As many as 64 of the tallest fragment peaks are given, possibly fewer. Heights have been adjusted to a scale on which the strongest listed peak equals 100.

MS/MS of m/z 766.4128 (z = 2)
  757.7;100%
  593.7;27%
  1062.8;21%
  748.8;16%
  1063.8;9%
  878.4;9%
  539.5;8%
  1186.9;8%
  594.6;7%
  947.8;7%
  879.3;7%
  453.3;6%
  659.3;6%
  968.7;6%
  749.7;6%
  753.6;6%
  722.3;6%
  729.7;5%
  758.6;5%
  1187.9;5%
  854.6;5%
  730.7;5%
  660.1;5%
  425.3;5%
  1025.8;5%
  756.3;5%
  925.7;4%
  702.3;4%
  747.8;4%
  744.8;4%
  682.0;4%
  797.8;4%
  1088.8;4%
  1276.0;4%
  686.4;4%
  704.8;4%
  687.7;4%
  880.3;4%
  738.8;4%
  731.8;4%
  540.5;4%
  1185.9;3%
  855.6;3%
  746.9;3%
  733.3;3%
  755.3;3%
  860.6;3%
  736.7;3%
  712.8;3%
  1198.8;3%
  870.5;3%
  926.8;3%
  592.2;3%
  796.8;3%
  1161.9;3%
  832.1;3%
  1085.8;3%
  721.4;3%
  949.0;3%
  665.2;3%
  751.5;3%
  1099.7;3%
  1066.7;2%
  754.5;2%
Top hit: QQNVDSMTVLVLGK (confidence 98%)
PTMs: none; Calculated monoisotopic mass: 1530.8076 Da; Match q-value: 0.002; Precursor neutral mass: 1530.811 Da
Ion assignments:
453.3 → b4-NH3
729.7 → y7
757.7 → precursor-H2O^2+
860.6 → y8
947.8 → y9
949.0 → y9 iso1
1062.8 → y10
1063.8 → y10 iso1
1099.7 → b10-NH3
1161.9 → y11
1198.8 → b11-NH3

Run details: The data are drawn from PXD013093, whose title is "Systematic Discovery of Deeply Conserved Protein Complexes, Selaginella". Organism of origin: Selaginella moellendorffii. Conditions of this sample: run type: fraction series; material: green tissue; extract: native protein extract, size exclusion chromatography; fraction: SEC fraction 05. Proteolysis: trypsin. Instrument used: Orbitrap Fusion Lumos. The fragment scans are low resolution (about ±0.5 m/z).